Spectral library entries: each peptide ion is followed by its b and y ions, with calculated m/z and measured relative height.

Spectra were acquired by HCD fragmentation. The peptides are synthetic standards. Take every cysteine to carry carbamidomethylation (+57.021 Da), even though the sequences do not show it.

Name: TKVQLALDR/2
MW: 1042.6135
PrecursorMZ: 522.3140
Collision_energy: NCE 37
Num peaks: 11
175.1190 320 y1
230.1499 320 b2
290.1459 40 y2
294.1792 30 y5++
329.2183 190 b3
403.2299 50 y3
471.7902 70 y8++
474.2671 240 y4
587.3511 330 y5
715.4097 619 y6
814.4781 999 y7

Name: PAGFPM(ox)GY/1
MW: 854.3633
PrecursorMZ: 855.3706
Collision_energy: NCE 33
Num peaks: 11
169.0972 50 b2
182.0812 20 y1
226.1186 200 b3
239.1026 20 y2
373.1870 110 b4
386.1380 130 y3
470.2398 40 b5
483.1908 999 y4
617.2752 50 b6
630.2592 40 y5
674.2966 40 b7

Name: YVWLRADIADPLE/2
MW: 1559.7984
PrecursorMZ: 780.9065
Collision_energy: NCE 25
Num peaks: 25
148.0604 70 y1
261.1445 90 y2
263.1390 90 b2
358.1973 959 y3
449.2183 40 b3
473.2242 210 y4
509.2794 10 b8++
544.2613 70 y5
562.3024 20 b4
602.3115 160 b10++
649.8406 30 y11++
650.8379 230 b11++
657.3454 20 y6
707.3799 60 b12++
718.4035 40 b5
789.4406 20 b6
904.4676 90 b7
999.5106 40 y9
1017.5516 180 b8
1088.5887 280 b9
1112.5946 40 y10
1203.6157 999 b10
1298.6740 100 y11
1300.6685 20 b11
1413.7526 30 b12

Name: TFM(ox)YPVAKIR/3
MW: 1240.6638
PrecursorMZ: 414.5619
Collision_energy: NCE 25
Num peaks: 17
175.1190 60 y1
244.1712 20 y4++
249.1234 160 b2
288.2030 50 y2
293.7054 20 y5++
342.2318 430 y6++
396.1588 40 b3
416.2980 80 y3
423.7634 390 y7++
487.3351 270 y4
497.2811 999 y8++
559.2221 50 b4
570.8154 340 y9++
586.4035 80 y5
656.2748 30 b5
683.4563 779 y6
846.5196 120 y7

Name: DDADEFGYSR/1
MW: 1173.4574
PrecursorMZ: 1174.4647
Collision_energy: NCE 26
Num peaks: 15
175.1190 120 y1
262.1510 20 y2
417.1252 20 b4
425.2143 20 y3
482.2358 40 y4
546.1678 50 b5
629.3042 250 y5
693.2362 40 b6
750.2577 40 b7
758.3468 749 y6
873.3737 30 y7
913.3210 40 b8
944.4108 999 y8
1000.3530 10 b9
1059.4377 509 y9

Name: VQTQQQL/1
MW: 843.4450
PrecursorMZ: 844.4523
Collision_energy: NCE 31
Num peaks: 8
228.1343 999 b2
260.1605 210 y2
329.1819 310 b3
388.2191 350 y3
457.2405 260 b4
585.2991 360 b5
617.3253 110 y5
713.3577 140 b6

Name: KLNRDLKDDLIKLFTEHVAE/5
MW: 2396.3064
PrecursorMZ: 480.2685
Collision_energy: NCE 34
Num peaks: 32
148.0604 999 y1
219.0975 470 y2
242.1863 90 b2
314.1823 60 b5++
318.1660 30 y3
366.8683 60 b9+++
370.7243 30 b6++
404.5629 10 b10+++
434.7718 130 b7++
455.2249 40 y4
484.9559 30 b12+++
492.2853 120 b8++
522.6506 60 b13+++
537.2849 30 y9++
549.7988 200 b9++
571.6735 30 b14+++
593.8270 30 y10++
605.3560 50 b15+++
606.3408 310 b10++
627.3573 230 b5
648.3702 240 b16+++
650.3690 30 y11++
662.8828 350 b11++
685.3151 50 y6
694.0565 170 b17+++
726.9303 50 b12++
740.4413 80 b6
783.4723 70 b13++
832.3835 30 y7
857.0065 30 b14++
972.0516 50 b16++
983.5632 10 b8

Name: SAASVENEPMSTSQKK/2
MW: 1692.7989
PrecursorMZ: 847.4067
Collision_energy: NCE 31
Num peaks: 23
147.1128 55 y1
159.0764 194 b2
230.1135 194 b3
275.2078 55 y2
317.1456 194 b4
416.2140 83 b5
490.2984 111 y4
545.2566 55 b6
591.3461 83 y5
639.8033 83 y11++
678.3781 111 y6
689.3376 139 y12++
732.8536 278 y13++
768.3721 250 y14++
788.3421 139 b8
803.8907 55 y15++
809.4186 28 y7
906.4713 999 y8
1035.5139 194 y9
1149.5569 444 y10
1278.5995 583 y11
1377.6678 111 y12
1464.6998 55 y13

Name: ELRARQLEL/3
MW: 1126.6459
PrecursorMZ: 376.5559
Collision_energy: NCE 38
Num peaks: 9
132.1019 762 y1
243.1339 227 b2
313.6903 999 b5++
377.7196 515 b6++
399.2350 72 b3
434.2616 134 b7++
498.7829 51 b8++
626.3733 144 b5
754.4318 41 b6

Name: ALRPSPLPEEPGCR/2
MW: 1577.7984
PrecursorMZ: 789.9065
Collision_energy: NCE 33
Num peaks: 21
175.1190 200 y1
185.1284 70 b2
341.2296 480 b3
422.6845 50 y7++
489.2238 999 y4
525.3143 50 b5
527.7529 40 y9++
571.2690 20 y10++
618.2664 200 y5
619.7953 80 y11++
697.8459 50 y12++
735.4512 190 b7
844.3618 210 y7
957.4459 20 y8
961.5466 270 b9
1054.4987 160 y9
1090.5891 629 b10
1141.5306 50 y10
1238.5834 579 y11
1244.6633 50 b12
1404.6940 50 b13

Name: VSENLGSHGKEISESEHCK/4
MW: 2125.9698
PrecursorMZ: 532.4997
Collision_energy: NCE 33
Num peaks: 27
147.1128 190 y1
187.1077 270 b2
222.6048 20 y3++
307.1435 340 y2
330.6421 30 y5++
438.6794 130 y7++
444.2024 320 y3
480.8894 30 y12+++
495.2215 30 y8++
528.9072 120 y14+++
566.6019 100 y15+++
573.2449 40 y4
604.6162 280 y16+++
647.6304 140 y17+++
652.3010 230 y11++
660.2770 350 y5
676.6411 659 y18+++
720.8304 210 y12++
764.3464 180 y13++
789.3196 260 y6
792.8572 999 y14++
849.3992 350 y15++
876.3516 699 y7
906.4207 539 y16++
989.4357 110 y8
1118.4783 110 y9
1303.5947 50 y11

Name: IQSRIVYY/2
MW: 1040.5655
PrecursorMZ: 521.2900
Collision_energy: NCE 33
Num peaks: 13
182.0812 480 y1
242.1499 120 b2
243.1452 40 b4++
299.6872 60 b5++
345.1445 370 y2
349.2214 50 b6++
485.2831 200 b4
598.3671 310 b5
697.4355 879 b6
713.3981 40 y5
800.4301 999 y6
860.4988 400 b7
928.4887 549 y7

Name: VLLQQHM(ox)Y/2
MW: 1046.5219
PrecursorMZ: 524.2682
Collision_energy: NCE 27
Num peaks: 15
182.0812 220 y1
213.1598 659 b2
326.2438 70 b3
329.1166 50 y2
361.6500 20 y5++
418.1920 260 y6++
454.3024 20 b4
466.1755 180 y3
474.7340 130 y7++
582.3610 10 b5
594.2341 160 y4
719.4199 20 b6
722.2927 300 y5
835.3767 999 y6
948.4608 200 y7

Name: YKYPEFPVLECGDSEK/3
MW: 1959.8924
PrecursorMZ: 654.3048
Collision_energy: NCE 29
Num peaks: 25
147.1128 200 y1
292.1656 130 b2
348.1369 40 y6++
363.1874 120 y3
414.7000 50 b6++
455.2289 90 b3
463.2263 360 b7++
469.2002 90 y8++
478.2144 40 y4
512.7606 60 b8++
535.2358 190 y5
552.2817 50 b4
567.2608 360 y10++
640.7950 90 y11++
681.3243 140 b5
695.2665 539 y6
753.8427 50 y13++
824.3091 669 y7
828.3926 470 b6
835.3743 40 y14++
937.3931 999 y8
1024.5138 270 b8
1036.4615 150 y9
1133.5143 220 y10
1137.5979 60 b9